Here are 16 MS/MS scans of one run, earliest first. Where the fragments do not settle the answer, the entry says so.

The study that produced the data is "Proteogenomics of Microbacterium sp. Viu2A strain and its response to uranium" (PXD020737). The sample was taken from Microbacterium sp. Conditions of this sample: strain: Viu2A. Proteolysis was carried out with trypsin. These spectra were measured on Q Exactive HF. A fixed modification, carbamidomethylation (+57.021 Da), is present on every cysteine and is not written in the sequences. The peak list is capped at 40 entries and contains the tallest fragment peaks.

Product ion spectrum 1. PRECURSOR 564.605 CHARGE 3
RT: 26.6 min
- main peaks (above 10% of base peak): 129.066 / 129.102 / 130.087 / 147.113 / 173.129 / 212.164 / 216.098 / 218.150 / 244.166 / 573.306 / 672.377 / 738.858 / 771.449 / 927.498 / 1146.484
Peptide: TNPYEGERGGADNIAK [0.60]
Assignments:
129.102	y_1-H2O
130.087	y_1-NH3
147.113	y_1
216.098	b_2
218.150	y_2
738.858	y_14 2+

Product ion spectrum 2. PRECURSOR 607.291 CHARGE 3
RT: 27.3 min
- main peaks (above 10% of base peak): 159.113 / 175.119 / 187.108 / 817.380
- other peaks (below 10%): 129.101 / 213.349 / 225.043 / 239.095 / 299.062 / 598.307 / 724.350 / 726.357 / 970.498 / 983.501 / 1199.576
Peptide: SVGEFTSEEKQAQSHR [0.90]
Matched intensity: 86%
Assignments:
159.113	a_2
175.119	y_1
187.108	b_2
598.307	y_5
724.350	y_12 2+
726.357	y_6
817.380	y_14 2+
983.501	y_8
1199.576	y_10

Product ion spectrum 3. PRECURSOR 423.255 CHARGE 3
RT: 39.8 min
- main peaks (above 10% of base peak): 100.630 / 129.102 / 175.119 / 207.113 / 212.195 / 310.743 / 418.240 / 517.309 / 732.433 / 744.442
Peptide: QAPVKNLVGSVR [0.90]
Matched intensity: 49%
Assignments:
175.119	y_1
418.240	y_4
517.309	y_5
744.442	y_7

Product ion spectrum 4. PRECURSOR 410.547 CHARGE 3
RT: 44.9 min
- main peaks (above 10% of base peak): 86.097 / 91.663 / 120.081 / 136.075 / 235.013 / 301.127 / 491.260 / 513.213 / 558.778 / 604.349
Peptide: LPDYHLSTAGR [0.90]
Matched intensity: 87%
Assignments:
86.097	immonium L/I
136.075	immonium Y
301.127	internal YH
491.260	y_5
513.213	internal PDYH
558.778	y_10 2+
604.349	y_6

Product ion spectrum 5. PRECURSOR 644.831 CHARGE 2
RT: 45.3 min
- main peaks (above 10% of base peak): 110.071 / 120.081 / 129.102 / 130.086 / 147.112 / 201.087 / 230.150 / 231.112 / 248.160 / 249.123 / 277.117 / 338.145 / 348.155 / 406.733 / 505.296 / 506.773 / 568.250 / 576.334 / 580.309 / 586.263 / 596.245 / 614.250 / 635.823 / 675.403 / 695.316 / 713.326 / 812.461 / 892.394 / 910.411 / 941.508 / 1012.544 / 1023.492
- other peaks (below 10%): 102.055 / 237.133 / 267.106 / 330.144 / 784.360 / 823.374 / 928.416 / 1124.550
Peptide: EFAEHVAGSLTK [0.99]
Matched intensity: 96%
Assignments:
102.055	a_1
110.071	immonium H
120.081	immonium F
129.102	y_1-H2O
130.086	y_1-NH3
147.112	y_1
201.087	internal AE
230.150	y_2-H2O
237.133	internal HV
248.160	y_2
249.123	a_2
267.106	internal EH
277.117	b_2
330.144	b_3-H2O
338.145	internal AEH
348.155	b_3
406.733	y_8 2+
505.296	y_5
506.773	y_10 2+
576.334	y_6
580.309	y_11 2+
586.263	a_5
596.245	b_5-H2O
614.250	b_5
635.823	prec-H2O 2+
675.403	y_7
695.316	b_6-H2O
713.326	b_6
784.360	b_7
812.461	y_8
823.374	b_8-H2O
910.411	b_9-H2O
928.416	b_9
941.508	y_9
1012.544	y_10
1023.492	b_10-H2O

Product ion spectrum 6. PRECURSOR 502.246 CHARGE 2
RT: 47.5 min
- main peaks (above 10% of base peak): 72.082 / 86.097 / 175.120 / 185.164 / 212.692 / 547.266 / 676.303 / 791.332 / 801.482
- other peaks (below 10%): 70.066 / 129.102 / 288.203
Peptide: LVDEGEWR [0.99]
Matched intensity: 83%
Assignments:
72.082	immonium V
86.097	immonium L/I
175.120	y_1
185.164	a_2
547.266	y_4
676.303	y_5
791.332	y_6

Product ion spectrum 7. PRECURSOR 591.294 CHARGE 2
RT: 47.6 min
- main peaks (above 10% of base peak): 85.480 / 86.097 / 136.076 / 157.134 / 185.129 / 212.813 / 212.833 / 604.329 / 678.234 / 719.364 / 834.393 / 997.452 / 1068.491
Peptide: LAYDDSGVSVR [0.99]
Matched intensity: 78%
Assignments:
86.097	immonium L/I
136.076	immonium Y
157.134	a_2
185.129	b_2
719.364	y_7
834.393	y_8
997.452	y_9
1068.491	y_10

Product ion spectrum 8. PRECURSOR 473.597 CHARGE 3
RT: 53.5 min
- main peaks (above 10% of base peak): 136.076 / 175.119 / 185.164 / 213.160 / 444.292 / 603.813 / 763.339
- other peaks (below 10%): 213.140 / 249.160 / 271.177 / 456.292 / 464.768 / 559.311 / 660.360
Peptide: VIYDRNVDGVLR [0.99]
Matched intensity: 88%
Assignments:
136.076	immonium Y
175.119	y_1
185.164	a_2
213.160	b_2
271.177	y_2-NH3
444.292	y_4
464.768	y_8 2+
559.311	y_5
603.813	y_10 2+
660.360	y_11 2+

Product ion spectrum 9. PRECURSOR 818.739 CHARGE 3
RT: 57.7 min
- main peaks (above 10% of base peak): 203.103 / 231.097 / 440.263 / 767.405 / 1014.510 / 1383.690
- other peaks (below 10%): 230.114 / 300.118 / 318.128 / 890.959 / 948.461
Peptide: TESAAVDPTTVKDSGIDPETPPRA [0.90]
Matched intensity: 88% | Protein: Sec-independent protein translocase protein TatA (tatA, A0AAJ5VE51)
Assignments:
203.103	a_2
230.114	internal SAA
231.097	b_2
300.118	b_3-H2O
318.128	b_3
440.263	y_4
767.405	y_7
890.959	y_17 2+
948.461	y_18 2+

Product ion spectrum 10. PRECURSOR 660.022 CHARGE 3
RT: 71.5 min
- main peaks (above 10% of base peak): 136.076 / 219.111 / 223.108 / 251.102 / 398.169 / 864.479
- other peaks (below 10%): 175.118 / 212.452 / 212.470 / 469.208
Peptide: SYFAVLLDDNNRKPVAR [0.90]
Matched intensity: 93% | Protein: Type I restriction enzyme HsdR N-terminal domain-containing protein (PWF71_01115, A0AAJ5VBS8)
Assignments:
136.076	immonium Y
175.118	y_1
219.111	internal FA
223.108	a_2
251.102	b_2
398.169	b_3
469.208	b_4
864.479	y_15 2+

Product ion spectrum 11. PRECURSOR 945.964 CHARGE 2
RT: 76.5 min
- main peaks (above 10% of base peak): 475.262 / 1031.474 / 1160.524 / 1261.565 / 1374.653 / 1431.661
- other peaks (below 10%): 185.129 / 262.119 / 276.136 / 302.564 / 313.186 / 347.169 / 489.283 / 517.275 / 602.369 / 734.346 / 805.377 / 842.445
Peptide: ALAGFGLTEPEAGSDAGATR [0.99]
Matched intensity: 97%
Assignments:
185.129	b_2
262.119	internal GFG
276.136	internal AGF
313.186	b_4
475.262	y_5
489.283	a_6
517.275	b_6
734.346	y_8
805.377	y_9
842.445	b_9-H2O
1031.474	y_11
1160.524	y_12
1261.565	y_13
1374.653	y_14
1431.661	y_15

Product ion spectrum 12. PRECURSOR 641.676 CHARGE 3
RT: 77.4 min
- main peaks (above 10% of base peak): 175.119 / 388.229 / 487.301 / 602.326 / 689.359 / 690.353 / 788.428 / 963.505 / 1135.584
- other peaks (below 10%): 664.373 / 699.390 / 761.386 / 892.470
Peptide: ATLGIHAPMATAVSDVAAAR [0.90]
Matched intensity: 91%
Assignments:
175.119	y_1
388.229	y_4
487.301	y_5
602.326	y_6
664.373	b_7
689.359	y_7
788.428	y_8
892.470	b_9
963.505	b_10
1135.584	b_12

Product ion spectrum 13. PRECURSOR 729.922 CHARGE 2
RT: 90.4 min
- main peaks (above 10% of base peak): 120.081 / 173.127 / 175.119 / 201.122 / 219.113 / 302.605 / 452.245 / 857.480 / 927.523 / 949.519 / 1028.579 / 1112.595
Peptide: AFLVTPSPVTLTGR [0.90]
Matched intensity: 50%
Assignments:
120.081	immonium F
173.127	internal VT-CO
175.119	y_1
201.122	internal VT
219.113	b_2
927.523	y_9
1028.579	y_10

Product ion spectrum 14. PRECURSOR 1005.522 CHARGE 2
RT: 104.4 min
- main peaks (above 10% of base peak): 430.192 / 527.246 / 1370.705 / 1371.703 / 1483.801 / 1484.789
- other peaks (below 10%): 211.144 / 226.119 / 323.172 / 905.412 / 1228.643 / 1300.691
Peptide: VGVYSFDHPIIAALPPQGE [0.90]
Matched intensity: 71% | Protein: Ferredoxin family protein (NMQ05_11790, A0ACD4B2L4)
Assignments:
211.144	internal PI
226.119	internal PQ
323.172	internal PPQ
430.192	y_4
527.246	y_5
905.412	b_8
1228.643	b_11
1370.705	b_13
1483.801	b_14

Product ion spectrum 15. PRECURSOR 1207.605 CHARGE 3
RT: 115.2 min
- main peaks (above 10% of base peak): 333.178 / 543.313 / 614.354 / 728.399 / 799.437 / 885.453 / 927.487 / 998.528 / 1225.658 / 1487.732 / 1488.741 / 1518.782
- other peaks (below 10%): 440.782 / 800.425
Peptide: KVEGGVVTDQIDYLTASEEVDFNIAQANAPLDAK [0.90]
Matched intensity: 90%
Assignments:
333.178	y_3
543.313	y_5
614.354	y_6
728.399	y_7
799.437	y_8
885.453	b_9
927.487	y_9
998.528	y_10
1225.658	y_12
1487.732	y_14
1488.741	y_14 isotope

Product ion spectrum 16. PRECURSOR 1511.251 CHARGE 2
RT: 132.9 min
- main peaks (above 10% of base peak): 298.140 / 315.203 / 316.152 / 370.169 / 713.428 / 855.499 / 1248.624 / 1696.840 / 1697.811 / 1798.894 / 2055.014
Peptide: VSELPSGQGLNAATGEYVDMFAAGIIDPAK [0.60]
Assignments:
298.140	b_3-H2O
315.203	y_3
316.152	b_3
713.428	y_7
855.499	y_9
1248.624	y_12
1696.840	y_16